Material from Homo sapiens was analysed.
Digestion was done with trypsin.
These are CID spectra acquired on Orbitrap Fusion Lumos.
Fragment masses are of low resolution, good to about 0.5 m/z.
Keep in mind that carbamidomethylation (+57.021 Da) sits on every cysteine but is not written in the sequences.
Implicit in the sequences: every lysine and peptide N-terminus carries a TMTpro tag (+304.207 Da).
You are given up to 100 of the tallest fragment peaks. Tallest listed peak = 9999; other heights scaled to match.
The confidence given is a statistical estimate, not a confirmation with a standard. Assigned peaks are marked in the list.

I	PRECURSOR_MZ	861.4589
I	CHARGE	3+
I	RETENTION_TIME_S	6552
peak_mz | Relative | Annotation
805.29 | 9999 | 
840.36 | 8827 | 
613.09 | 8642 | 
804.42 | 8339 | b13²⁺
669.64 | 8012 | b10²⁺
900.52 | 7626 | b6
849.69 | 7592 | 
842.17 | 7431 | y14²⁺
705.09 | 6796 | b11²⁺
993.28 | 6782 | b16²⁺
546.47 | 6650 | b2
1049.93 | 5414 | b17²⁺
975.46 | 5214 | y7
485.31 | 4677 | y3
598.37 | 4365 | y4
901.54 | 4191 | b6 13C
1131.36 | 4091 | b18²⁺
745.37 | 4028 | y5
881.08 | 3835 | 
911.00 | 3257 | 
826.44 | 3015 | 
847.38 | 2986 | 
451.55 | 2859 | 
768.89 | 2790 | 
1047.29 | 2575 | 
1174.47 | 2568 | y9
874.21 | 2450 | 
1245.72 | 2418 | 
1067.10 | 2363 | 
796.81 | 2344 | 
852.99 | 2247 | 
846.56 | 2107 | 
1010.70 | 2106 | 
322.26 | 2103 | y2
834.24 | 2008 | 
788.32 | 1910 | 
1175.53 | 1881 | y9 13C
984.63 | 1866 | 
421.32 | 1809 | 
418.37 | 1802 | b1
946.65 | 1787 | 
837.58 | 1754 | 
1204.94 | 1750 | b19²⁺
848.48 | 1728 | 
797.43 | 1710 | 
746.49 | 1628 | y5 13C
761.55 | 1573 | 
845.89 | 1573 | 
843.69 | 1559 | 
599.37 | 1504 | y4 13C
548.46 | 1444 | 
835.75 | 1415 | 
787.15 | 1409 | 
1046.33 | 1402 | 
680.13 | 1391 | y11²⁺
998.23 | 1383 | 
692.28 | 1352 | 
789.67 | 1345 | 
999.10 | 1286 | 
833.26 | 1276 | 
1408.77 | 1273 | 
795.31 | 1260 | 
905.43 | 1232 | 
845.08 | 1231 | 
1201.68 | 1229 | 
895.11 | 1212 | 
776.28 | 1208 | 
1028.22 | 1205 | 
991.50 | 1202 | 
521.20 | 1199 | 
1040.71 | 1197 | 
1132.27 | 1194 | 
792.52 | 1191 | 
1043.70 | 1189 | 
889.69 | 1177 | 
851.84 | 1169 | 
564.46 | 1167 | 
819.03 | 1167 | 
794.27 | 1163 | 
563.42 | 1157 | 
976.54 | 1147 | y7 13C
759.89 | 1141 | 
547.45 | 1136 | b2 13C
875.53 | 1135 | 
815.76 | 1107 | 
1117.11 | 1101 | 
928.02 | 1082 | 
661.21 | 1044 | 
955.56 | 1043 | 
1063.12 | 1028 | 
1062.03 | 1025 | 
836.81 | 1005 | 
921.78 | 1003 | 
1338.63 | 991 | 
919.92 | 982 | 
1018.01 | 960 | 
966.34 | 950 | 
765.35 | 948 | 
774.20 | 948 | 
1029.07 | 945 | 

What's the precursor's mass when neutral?
First m/z − 1.00728, then × 3: 2581.355 Da.

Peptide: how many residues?
Number of residues: 20.

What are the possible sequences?
LQPGSLPQVLAQATEM[+15.9949]LYM[+15.9949]R, probability 0.99

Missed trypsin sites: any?
No missed sites.

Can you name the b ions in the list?
b1, b2, b6, b10, b11, b13, b16, b17, b18 and b19.

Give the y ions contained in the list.
y2, y3, y4, y5, y7, y9, y11 and y14.

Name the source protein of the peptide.
Nuclear cap-binding protein subunit 1 (NCBP1, Q09161), residues 382 to 401.